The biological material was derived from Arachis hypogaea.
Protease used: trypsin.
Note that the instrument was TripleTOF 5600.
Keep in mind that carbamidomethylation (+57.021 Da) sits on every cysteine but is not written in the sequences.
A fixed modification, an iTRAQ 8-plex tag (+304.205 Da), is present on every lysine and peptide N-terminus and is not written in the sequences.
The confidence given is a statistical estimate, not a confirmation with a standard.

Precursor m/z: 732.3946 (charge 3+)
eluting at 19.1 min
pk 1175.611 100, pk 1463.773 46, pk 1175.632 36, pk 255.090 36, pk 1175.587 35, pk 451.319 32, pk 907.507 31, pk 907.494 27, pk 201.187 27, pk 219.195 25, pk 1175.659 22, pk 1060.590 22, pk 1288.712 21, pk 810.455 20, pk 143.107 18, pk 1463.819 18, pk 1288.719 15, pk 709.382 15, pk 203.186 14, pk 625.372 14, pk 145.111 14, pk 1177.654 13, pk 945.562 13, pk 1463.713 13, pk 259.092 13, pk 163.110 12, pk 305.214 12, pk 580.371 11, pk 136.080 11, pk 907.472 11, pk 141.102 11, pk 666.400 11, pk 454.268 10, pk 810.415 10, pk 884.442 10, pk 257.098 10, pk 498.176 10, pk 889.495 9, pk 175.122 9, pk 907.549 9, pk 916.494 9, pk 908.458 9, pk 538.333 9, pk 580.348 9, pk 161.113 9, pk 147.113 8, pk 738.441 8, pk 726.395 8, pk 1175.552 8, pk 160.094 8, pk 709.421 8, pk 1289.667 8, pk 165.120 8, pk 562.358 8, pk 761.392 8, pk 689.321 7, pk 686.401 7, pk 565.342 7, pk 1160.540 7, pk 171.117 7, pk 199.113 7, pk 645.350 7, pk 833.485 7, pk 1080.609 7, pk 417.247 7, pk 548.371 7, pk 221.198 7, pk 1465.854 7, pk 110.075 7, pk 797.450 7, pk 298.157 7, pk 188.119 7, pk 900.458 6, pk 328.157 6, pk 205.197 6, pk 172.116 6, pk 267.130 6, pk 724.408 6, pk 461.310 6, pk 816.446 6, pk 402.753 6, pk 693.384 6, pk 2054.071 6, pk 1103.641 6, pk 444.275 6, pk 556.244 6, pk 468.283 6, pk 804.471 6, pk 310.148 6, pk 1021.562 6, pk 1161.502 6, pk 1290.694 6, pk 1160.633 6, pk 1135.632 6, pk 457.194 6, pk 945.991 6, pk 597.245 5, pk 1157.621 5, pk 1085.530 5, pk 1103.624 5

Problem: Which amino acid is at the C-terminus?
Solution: K, that is, lysine.

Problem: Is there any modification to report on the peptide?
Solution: No, none to report.

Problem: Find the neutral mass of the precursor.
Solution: Multiplying (m/z − 1.00728) by 3 gives a neutral mass of 2194.162 Da.

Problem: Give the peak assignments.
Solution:
mz,ion
451.319,y1 +K
580.371,y2 +E
810.455,y4 +TE
907.507,y5 +P
1135.632,y7 +DL
461.310,b1 +R
945.562,b5
1060.590,b6 +D
1175.611,b7 +D
1288.712,b8 +L
693.384,b9^2+ +P
562.358,y2-18
889.495,y5-18
686.401,b3-17
1157.621,b7-18
726.395,precursor-18^3+
457.194,PTEE internal
305.214,tag ion

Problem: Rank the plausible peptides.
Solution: RLEELDDLPTEEK
Conf.: secure, 99%

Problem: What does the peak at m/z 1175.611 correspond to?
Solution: The peak at m/z 1175.611 comes from b7, that is, the first 7 residues (RLEELDD), charge 1+.

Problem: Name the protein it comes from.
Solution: fructose-bisphosphatase (Ahy_B03g063337, A0A444ZWW0), residues 139 to 151.

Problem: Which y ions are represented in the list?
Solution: y1, y2, y4, y5 and y7.

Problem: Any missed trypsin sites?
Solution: 1: after R1.